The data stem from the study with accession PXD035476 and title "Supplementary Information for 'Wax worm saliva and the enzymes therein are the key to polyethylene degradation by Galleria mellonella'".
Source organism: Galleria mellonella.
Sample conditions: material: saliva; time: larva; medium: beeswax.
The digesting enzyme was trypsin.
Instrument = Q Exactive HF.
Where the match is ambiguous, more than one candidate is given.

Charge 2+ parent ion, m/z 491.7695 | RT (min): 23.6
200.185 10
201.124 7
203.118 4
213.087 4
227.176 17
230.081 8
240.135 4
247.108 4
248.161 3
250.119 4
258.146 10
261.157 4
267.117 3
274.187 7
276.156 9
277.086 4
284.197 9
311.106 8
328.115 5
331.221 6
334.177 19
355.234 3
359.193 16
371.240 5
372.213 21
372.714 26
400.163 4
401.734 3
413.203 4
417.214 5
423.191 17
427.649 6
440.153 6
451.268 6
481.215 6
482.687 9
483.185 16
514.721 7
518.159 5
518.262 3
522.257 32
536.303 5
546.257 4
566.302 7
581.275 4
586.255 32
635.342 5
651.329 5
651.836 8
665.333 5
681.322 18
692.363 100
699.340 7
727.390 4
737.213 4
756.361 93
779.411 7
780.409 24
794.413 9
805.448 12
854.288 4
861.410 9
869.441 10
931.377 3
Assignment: LIGIYM(+15.99)EK
ID confidence: confident
Elemental formula: C45H75N9O13S
Mass error: +4.0 ppm
Explained intensity: 54%
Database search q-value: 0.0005
Protein's organism: Galleria mellonella
Marked peaks: 276.156 y2 | 423.191 y3 | 586.255 y4 | 699.340 y5 | 756.361 y6 | 869.441 y7 | 227.176 b2 | 284.197 b3 | 258.146 y2-H2O | 359.193 y3-CH4SO | 522.257 y4-CH4SO | 635.342 y5-CH4SO | 692.363 y6-CH4SO | 805.448 y7-CH4SO | 334.177 internal GIY | 481.215 internal GIYM(+15.99)